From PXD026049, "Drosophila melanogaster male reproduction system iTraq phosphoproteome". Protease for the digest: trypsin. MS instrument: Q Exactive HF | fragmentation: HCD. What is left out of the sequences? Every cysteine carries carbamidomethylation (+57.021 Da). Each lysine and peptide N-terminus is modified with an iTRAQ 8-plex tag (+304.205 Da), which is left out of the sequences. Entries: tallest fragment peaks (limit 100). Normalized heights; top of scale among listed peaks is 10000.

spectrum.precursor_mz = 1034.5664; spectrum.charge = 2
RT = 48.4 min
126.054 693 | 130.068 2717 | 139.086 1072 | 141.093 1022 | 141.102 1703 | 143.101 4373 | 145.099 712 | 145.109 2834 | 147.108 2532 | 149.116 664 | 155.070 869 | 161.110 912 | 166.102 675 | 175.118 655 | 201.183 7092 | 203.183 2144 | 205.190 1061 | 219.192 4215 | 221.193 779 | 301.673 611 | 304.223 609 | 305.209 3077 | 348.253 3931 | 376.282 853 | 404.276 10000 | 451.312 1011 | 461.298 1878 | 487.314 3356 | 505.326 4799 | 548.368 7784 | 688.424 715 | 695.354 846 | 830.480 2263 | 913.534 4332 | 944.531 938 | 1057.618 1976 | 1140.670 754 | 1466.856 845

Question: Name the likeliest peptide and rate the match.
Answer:
* VTPLDGGLPAGAS[+79.9663]PK (high, 99%)

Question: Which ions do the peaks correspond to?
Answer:
mz,ion
305.209,whole tag
376.282,a1+
404.276,b1+
451.312,y1+
487.314,b2-H2O+
505.326,b2+
548.368,y2+
688.424,y4-H3PO4+
830.480,b5+
913.534,y7-H3PO4+
944.531,b7+
1057.618,b8+
1140.670,y10-H3PO4+

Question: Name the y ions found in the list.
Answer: y1 and y2.